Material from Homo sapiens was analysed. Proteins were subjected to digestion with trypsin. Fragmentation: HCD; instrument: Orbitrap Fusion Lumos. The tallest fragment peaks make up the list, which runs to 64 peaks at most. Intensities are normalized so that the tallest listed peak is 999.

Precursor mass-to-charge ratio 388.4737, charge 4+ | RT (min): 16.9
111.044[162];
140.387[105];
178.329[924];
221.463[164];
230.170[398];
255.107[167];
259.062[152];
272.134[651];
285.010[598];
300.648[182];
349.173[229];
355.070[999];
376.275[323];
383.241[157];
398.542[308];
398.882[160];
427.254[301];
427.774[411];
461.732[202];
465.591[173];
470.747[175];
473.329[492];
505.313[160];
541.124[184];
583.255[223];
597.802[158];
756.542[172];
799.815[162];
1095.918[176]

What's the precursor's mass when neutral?
That works out to 1549.866 Da: (m/z − 1.00728) × 4.

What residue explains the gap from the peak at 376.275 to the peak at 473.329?
A difference of 97.054 is observed; it matches proline (P), residue mass 97.053.

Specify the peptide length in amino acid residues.
The peptide has 11 residues.

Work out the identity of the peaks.
y1 376.275
y2 473.329
y5 2+ 427.774
y9 3+ 427.254
y10 3+ 465.591
b2 272.134
b5 2+ 300.648
b6 2+ 349.173
b8 2+ 461.732
b2-NH3 255.107
b5-NH3 583.255
intact tag 230.170

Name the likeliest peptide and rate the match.
RDDRGPPQRPK(tmt)
How sure: 0.99